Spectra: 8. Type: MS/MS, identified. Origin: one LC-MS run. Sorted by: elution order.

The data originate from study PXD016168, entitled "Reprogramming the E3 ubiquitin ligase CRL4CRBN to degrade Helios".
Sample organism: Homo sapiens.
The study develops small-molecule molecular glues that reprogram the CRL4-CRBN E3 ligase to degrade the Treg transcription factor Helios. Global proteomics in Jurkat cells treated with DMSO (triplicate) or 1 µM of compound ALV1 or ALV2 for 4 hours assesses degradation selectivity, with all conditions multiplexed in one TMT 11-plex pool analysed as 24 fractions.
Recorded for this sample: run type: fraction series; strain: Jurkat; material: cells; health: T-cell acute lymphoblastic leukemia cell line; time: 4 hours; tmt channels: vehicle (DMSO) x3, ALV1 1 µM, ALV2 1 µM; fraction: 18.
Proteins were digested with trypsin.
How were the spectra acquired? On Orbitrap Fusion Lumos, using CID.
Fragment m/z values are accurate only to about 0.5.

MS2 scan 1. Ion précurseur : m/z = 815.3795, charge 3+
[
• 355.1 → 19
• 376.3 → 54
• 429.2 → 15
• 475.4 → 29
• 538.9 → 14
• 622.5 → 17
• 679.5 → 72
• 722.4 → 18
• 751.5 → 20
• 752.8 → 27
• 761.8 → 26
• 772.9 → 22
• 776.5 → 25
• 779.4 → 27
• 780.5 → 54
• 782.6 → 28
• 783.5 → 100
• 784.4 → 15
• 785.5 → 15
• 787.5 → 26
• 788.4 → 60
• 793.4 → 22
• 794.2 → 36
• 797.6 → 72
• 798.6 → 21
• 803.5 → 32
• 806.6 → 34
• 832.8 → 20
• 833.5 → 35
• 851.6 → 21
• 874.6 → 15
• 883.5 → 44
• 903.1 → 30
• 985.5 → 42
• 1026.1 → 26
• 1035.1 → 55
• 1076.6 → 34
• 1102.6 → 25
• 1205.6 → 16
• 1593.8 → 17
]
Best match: [+229.1629]-GSNC[+57.0215]QGGWEDDSAATGM[+15.9949]VK[+229.1629] (0.99)
Elemental formula: C94[13C]8H160N26[15N]2O37S2; Bonds covered: 11 of 18; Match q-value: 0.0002
Fragment matches: 797.6 b13++ | 679.5 y4+ | 788.4 b13-H2O++ | 1035.1 b18++ | 780.5 y5+ | 376.3 y1+ | 883.5 b15++ | 985.5 b17++ | 833.5 b6+ | 806.6 y13++ | 1076.6 b8+ | 903.1 b16-H2O++ | 475.4 y2+ | 1026.1 b18-H2O++ | 761.8 b12++ | 776.5 b5+ | 851.6 y6+ | 832.8 b14++ | 1593.8 b13+ | 622.5 y3+ | 1205.6 b9+ | 874.6 b15-H2O++ | 538.9 b8++

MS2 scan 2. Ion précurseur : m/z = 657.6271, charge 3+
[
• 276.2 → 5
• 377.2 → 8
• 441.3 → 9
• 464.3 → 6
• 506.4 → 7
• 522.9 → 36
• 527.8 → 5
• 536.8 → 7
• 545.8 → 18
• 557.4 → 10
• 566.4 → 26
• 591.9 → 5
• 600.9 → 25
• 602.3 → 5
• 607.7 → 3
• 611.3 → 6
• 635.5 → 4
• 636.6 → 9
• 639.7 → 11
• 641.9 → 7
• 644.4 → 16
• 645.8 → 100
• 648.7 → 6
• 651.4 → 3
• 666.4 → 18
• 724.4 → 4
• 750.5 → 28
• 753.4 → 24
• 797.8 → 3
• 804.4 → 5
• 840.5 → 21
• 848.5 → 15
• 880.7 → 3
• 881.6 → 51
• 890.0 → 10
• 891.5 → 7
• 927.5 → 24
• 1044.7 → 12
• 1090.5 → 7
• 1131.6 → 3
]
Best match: [+229.1629]-EYEVMYSSSC[+57.0215]ETTR (0.99)
Elemental formula: C79[13C]4H128N19[15N]O31S2; Bonds covered: 9 of 13; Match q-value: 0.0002
Fragment matches: 881.6 b5+ | 522.9 b6++ | 750.5 b4+ | 566.4 b7++ | 600.9 b8-H2O++ | 753.4 y6+ | 927.5 y8+ | 840.5 y7+ | 545.8 y9++ | 666.4 y5+ | 644.4 b9-H2O++ | 848.5 b12++ | 1044.7 b6+ | 890.0 b13-H2O++ | 557.4 b7-H2O++ | 441.3 b5++ | 506.4 y4+ | 1090.5 y9+ | 536.8 y9-H2O++ | 464.3 y8++ | 611.3 y10++ | 276.2 y2+ | 602.3 y10-H2O++ | 724.4 b10-H2O++ | 651.4 b3+ | 1131.6 b7+

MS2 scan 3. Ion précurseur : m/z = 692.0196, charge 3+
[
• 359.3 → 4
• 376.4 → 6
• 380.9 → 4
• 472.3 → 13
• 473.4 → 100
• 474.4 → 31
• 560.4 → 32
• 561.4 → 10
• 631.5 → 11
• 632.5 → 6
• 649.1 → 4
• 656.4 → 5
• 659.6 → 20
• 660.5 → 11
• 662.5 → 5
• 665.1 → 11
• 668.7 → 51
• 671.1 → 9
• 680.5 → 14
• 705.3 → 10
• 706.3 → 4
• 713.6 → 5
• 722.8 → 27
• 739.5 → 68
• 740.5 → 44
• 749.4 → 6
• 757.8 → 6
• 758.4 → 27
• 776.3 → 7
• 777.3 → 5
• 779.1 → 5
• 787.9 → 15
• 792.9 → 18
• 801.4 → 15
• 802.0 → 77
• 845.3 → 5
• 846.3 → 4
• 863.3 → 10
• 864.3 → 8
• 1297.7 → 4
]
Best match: [+229.1629]-ELGPLPDDDDM[+15.9949]ASPK[+229.1629] (0.99)
Elemental formula: C83[13C]8H146N18[15N]2O32S; Bonds covered: 8 of 14; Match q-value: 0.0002
Fragment matches: 473.4 y2+ | 802.0 y13++ | 739.5 b5+ | 668.7 y10++ | 560.4 y3+ | 474.4 y2+ 13C | 722.8 b11++ | 801.4 b13++ | 472.3 b2+ | 631.5 y4+ | 561.4 y3+ 13C | 757.8 b12++ | 376.4 y1+ | 632.5 y4+ 13C | 713.6 b11-H2O++ | 359.3 b1+ | 649.1 b10++

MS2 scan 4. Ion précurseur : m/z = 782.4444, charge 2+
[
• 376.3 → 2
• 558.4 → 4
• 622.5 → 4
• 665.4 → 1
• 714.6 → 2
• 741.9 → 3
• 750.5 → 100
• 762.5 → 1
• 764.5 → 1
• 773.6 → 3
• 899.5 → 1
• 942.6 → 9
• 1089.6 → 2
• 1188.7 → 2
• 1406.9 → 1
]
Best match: [+229.1629]-LQNELDM[+15.9949]VK[+229.1629] (0.90)
Elemental formula: C62[13C]8H120N14[15N]2O21S; Bonds covered: 4 of 8; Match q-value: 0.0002
Fragment matches: 942.6 b6+ | 622.5 y3+ | 773.6 precursor-H2O++ | 376.3 y1+ | 1188.7 b8+ | 1089.6 b7+ | 714.6 b4+

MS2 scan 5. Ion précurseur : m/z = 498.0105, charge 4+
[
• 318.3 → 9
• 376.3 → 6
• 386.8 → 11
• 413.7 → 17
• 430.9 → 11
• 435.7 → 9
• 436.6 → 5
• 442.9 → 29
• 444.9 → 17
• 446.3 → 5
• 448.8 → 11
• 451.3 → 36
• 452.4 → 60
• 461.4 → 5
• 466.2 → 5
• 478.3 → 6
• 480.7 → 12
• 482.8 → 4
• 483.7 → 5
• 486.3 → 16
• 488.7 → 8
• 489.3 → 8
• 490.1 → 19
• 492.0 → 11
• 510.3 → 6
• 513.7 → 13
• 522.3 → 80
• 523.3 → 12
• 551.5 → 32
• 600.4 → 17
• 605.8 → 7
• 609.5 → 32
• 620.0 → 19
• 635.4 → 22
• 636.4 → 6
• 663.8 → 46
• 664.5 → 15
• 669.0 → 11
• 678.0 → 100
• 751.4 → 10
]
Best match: [+229.1629]-FTWSHLSEHLAFER (0.99)
Elemental formula: C90[13C]4H134N23[15N]O24; Bonds covered: 8 of 13; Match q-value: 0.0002
Fragment matches: 678.0 b9++ | 522.3 y4+ | 452.4 b9+++ | 451.3 y3+ | 609.5 b8++ | 551.5 y9++ | 635.4 y5+ | 620.0 y10++ | 444.9 b5++ | 600.4 b8-H2O++ | 664.5 b3+ | 523.3 y4+ 13C | 669.0 b9-H2O++ | 386.8 y6++ | 751.4 b4+ | 318.3 y5++ | 478.3 b2+ | 376.3 b4++

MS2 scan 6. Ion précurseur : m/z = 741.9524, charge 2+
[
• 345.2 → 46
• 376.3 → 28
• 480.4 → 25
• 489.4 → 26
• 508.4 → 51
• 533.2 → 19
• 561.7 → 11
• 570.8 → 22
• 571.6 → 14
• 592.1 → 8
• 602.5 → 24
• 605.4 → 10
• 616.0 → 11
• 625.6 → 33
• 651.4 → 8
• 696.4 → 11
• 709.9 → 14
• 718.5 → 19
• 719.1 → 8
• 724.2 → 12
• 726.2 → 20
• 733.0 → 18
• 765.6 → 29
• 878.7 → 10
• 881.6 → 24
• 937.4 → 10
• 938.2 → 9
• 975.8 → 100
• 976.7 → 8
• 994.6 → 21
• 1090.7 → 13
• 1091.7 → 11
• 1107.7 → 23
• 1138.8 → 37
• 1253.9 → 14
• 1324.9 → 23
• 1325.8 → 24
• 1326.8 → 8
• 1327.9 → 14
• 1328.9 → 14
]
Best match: [+229.1629]-DYPIYLLK[+229.1629] (0.99)
Elemental formula: C67[13C]8H117N11[15N]2O17; Bonds covered: 7 of 7; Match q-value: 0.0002
Fragment matches: 975.8 y6+ | 508.4 b2+ | 345.2 b1+ | 1138.8 y7+ | 765.6 y4+ | 376.3 y1+ | 489.4 y2+ | 480.4 a2+ | 602.5 y3+ | 881.6 b5+ | 1107.7 b7+ | 994.6 b6+ | 718.5 b4+ | 733.0 precursor-H2O++ | 605.4 b3+ | 878.7 y5+

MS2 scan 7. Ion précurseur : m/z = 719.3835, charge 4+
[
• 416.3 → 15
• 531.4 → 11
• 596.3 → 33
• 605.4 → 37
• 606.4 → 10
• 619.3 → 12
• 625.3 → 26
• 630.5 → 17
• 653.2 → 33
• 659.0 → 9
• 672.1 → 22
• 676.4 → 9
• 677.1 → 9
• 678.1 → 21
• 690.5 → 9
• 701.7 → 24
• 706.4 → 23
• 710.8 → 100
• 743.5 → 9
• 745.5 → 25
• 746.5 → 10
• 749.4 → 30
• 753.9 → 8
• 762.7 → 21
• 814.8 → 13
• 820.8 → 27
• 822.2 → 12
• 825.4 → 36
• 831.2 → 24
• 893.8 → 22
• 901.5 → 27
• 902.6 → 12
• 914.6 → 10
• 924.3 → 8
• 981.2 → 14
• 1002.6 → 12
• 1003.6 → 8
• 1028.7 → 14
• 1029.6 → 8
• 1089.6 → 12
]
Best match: [+229.1629]-VEFLPVNWHSPLHSTGVDVDLQR (0.99)
Elemental formula: C128[13C]4H201N34[15N]O37; Bonds covered: 13 of 22; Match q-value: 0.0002
Fragment matches: 710.8 b17+++ | 605.4 b3+ | 825.4 b12++ | 596.3 b13+++ | 901.5 y8+ | 745.5 y6+ | 831.2 y15++ | 893.8 b13++ | 762.7 y14++ | 630.5 y5+ | 416.3 y3+ | 1028.7 b7+ | 981.2 y17++ | 902.6 y8+ 13C | 1089.6 y10+ | 1002.6 y9+ | 531.4 y4+ | 746.5 y6+ 13C | 914.6 b6+ | 606.4 b3+ 13C | 676.4 b9++ | 690.5 a4+ | 924.3 y16++ | 1029.6 b7+ 13C | 1003.6 y9+ 13C

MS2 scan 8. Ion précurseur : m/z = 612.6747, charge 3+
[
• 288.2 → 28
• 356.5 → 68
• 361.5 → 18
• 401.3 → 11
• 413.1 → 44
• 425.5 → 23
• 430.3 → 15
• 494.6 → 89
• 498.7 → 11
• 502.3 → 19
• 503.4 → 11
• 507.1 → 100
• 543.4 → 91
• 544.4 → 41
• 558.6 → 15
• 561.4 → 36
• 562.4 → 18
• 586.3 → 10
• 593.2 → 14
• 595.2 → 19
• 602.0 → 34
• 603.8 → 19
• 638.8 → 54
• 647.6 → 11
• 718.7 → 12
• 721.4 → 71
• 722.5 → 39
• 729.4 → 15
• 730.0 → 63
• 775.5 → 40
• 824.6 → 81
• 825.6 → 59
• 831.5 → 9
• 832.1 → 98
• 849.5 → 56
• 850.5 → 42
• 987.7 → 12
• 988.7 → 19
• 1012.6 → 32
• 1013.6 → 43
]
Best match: [+229.1629]-SILAPLYQC[+57.0215]C[+57.0215]IIR (0.99)
Elemental formula: C79[13C]4H139N20[15N]O21S2; Bonds covered: 9 of 12; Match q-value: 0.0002
Fragment matches: 507.1 y7++ | 543.4 b3+ | 494.6 b7++ | 824.6 b6+ | 721.4 y5+ | 849.5 y6+ | 638.8 b9++ | 413.1 b6++ | 544.4 b3+ 13C | 722.5 y5+ 13C | 561.4 y4+ | 1012.6 y7+ | 288.2 y2+ | 425.5 y6++ | 361.5 y5++ | 430.3 b2+ | 558.6 b8++ | 718.7 b10++ | 987.7 b7+ | 401.3 y3+ | 647.6 y10++ | 831.5 b12++